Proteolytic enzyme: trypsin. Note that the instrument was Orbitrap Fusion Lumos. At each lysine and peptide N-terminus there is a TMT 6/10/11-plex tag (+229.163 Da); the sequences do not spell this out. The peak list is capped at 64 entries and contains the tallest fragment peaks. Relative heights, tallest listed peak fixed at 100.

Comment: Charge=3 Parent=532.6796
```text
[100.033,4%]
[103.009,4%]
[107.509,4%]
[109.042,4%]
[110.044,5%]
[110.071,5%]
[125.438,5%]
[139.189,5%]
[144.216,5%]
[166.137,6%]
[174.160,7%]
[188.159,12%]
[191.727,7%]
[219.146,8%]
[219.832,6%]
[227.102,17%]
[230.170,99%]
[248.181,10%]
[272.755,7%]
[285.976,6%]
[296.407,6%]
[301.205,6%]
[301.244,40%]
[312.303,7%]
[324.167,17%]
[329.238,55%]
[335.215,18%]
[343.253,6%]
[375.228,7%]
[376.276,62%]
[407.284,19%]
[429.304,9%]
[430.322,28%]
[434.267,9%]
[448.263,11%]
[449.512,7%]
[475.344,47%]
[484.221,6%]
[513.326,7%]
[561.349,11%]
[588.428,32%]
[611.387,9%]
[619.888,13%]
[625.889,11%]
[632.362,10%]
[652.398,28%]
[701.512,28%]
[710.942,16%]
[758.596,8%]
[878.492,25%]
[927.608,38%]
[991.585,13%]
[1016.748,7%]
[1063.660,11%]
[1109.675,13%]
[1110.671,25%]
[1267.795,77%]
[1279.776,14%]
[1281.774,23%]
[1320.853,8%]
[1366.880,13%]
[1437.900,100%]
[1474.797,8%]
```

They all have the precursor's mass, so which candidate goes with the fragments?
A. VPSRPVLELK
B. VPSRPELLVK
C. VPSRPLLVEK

Option B, VPSRPELLVK. The b and y ions that match come to 6 for A, 11 for B and 6 for C.

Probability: 99%
Peak annotations: {"230.170": "intact tag", "1267.795": "y9", "376.276": "y1", "329.238": "b1", "475.344": "y2", "301.244": "a1", "927.608": "y6", "588.428": "y3", "652.398": "b4-NH3", "701.512": "y4", "878.492": "b6-NH3", "335.215": "b4 2+", "227.102": "int PE", "991.585": "b7-NH3", "448.263": "b6 2+", "561.349": "b8 2+", "625.889": "y9-NH3 2+", "513.326": "b3", "375.228": "b5-NH3 2+"}